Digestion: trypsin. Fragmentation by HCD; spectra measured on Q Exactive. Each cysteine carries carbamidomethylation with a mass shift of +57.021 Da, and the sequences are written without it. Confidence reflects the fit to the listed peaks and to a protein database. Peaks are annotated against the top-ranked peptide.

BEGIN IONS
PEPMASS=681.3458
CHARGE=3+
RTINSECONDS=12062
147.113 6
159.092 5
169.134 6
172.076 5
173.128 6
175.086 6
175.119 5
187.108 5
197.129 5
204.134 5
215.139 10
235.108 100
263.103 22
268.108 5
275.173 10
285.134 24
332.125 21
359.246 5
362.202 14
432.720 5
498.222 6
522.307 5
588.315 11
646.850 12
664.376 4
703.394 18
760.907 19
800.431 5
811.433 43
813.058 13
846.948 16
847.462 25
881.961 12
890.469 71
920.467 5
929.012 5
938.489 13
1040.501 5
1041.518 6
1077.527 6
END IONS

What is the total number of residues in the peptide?
It has 20 residues.

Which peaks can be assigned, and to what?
{"147.11": "y1", "204.13": "y2", "275.17": "y3", "362.20": "y4", "646.85": "y13++", "703.39": "y14++", "760.91": "y15++", "811.43": "y16++", "846.95": "y17++", "890.47": "y18++", "263.10": "b2", "187.11": "y2-NH3", "881.96": "y18-NH3++", "332.13": "b3-H2O", "235.11": "a2", "197.13": "int. LT-H2O", "215.14": "int. LT"}

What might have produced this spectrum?
1. DFSATDLTEFAARAALSAGK 99%

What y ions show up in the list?
y1, y2, y3, y4, y13, y14, y15, y16, y17 and y18.

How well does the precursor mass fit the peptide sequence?
From the calculated m/z, 681.3445, an error of +1.9 ppm follows.